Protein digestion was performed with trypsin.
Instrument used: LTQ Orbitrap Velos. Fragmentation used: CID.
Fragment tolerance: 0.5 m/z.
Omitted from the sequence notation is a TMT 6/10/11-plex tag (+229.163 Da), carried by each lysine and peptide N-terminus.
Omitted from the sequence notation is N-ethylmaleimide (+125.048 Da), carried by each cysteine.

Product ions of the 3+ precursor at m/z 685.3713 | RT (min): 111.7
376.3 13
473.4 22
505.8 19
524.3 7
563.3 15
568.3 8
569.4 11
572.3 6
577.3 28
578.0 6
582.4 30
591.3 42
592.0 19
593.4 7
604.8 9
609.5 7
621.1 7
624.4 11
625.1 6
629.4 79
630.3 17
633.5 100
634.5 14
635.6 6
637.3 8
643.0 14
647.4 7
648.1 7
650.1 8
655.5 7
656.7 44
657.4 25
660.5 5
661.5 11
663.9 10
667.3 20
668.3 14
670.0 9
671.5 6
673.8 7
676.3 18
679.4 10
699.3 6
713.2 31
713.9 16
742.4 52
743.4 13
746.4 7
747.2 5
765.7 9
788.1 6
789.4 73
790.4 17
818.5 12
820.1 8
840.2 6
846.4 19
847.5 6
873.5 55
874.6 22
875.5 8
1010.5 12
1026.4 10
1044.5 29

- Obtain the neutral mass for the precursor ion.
  2053.092 Da, i.e. (m/z − 1.00728) × 3.

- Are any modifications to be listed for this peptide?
  No, none to report.

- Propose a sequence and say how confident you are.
  WFPEGPTHMLPLLMR - 99%

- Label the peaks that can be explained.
  505.8: y8++
563.3: b2+
582.4: b8-H2O++
591.3: b8++
604.8: y10++
624.4: y11-H2O++
629.4: y5+
630.3: y5+ M+1
633.5: y11++
656.7: b9++
660.5: b3+
679.4: parent-H2O+++
713.2: b10++
742.4: y6+
743.4: y6+ M+1
746.4: y13++
789.4: b4+
790.4: b4+ M+1
818.5: b12++
820.1: y14++
846.4: b5+
847.5: b5+ M+1
873.5: y7+
874.6: y7+ M+1
1010.5: y8+
1044.5: b7+

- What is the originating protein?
  Proteasome activator complex subunit 4 (Psme4, Q5SSW2), residues 473 to 487.